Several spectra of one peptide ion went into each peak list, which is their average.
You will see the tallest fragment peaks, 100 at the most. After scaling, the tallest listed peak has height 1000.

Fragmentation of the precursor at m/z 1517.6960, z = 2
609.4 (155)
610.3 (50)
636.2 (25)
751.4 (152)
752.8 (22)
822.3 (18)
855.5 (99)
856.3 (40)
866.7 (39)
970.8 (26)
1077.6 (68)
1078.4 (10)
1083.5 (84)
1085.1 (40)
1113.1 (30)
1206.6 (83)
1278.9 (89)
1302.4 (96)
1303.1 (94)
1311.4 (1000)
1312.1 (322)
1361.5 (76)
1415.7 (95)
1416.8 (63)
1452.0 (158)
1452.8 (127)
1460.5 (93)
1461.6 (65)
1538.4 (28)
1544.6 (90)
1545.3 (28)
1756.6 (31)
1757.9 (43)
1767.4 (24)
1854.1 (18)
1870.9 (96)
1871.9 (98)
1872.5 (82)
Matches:
* DQAVPPTINLDNPDEGC[Carbamidomethyl]DLDFVPHEAR: 0.90
PTMs: carbamidomethylation on C17 | Elemental formula: C129H196N36O47S | Calculated mass: 3033.3774 Da | Matched intensity: 54% | Bonds covered: 8 of 26 | Source protein: 3-oxoacyl-[acyl-carrier-protein] synthase 2 (fabF, P0AAI5)
Peak assignments: y5 = 609.4; y7 = 855.5; y9 = 1083.5; y12 = 1415.7; y13 = 1544.6; y16 = 1870.9; y23 2+ = 1311.4; y26 2+ = 1460.5; y23-H2O 2+ = 1302.4; y5 isotope = 610.3; y12 isotope = 1416.8; y16 isotope = 1871.9

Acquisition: The biological material was derived from Escherichia coli. How were the ions fragmented? By CID. Low-resolution MS/MS; allow 0.5 m/z on fragment masses.